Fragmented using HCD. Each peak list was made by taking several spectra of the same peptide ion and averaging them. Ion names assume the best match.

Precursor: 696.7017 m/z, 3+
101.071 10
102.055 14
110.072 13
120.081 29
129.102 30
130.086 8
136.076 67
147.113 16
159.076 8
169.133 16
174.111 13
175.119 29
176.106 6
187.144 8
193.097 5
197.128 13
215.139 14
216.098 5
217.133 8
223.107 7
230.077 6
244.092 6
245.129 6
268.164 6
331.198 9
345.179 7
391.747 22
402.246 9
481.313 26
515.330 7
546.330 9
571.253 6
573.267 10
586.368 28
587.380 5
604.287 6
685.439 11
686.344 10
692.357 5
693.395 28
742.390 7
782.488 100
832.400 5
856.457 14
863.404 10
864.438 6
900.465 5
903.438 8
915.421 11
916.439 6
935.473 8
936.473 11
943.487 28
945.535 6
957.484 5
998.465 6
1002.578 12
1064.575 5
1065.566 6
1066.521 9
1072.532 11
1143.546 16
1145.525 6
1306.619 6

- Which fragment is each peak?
  175.119 [y1 +R]; 402.246 [y3 +LN]; 515.330 [y4 +I]; 586.368 [y5 +A]; 685.439 [y6 +V]; 782.488 [y7 +P]; 391.747 [y7++]; 1002.578 [y9 +GY]; 742.390 [b7]; 900.465 [b9 +SA]; 957.484 [b10 +G]; 1143.546 [b12 +D(me)G]; 1306.619 [b13 +Y]; 216.098 [internal SAG]; 244.092 [internal GD(me)G]; 268.164 [internal PVA]; 136.076 [imm(Y)]; 587.380 [y5 iso1]

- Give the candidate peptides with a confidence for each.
  * KNPMATVSAGD(me)GYPVAILNR, 99%